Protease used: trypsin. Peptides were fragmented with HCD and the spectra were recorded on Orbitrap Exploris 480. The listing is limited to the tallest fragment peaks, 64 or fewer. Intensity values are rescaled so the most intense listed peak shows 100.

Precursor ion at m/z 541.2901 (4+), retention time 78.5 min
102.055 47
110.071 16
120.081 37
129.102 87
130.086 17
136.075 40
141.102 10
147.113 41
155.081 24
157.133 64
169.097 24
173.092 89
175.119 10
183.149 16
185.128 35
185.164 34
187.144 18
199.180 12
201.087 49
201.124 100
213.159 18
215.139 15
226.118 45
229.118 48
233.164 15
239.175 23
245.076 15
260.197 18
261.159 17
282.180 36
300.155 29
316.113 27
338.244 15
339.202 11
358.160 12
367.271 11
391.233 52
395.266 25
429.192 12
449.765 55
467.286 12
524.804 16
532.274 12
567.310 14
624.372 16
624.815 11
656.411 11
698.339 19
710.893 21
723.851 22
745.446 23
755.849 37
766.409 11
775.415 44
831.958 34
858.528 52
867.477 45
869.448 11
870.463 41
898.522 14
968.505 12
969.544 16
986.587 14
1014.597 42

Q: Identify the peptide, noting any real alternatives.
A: AEDIALEDYKPGDKLIPFK
Match probability: 0.99

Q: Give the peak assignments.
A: 147.113 is y1+ | 391.233 is y3+ | 1014.597 is y9+ | 710.893 is y12++ | 775.415 is y13++ | 831.958 is y14++ | 867.477 is y15++ | 201.087 is b2+ | 316.113 is b3+ | 129.102 is y1-H2O+ | 130.086 is y1-NH3+ | 766.409 is y13-H2O++ | 173.092 is a2+ | 300.155 is DIA internal | 358.160 is EDI internal | 624.372 is PGDKLI internal | 102.055 is E immonium | 120.081 is F immonium | 136.075 is Y immonium

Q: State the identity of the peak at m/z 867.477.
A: At m/z 867.477 the ion is y15++, which denotes the last 15 residues (ALEDYKPGDKLIPFK), charge 2+.

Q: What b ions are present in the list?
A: b2 and b3.

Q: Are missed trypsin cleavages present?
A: 1; cleavage was missed after K14.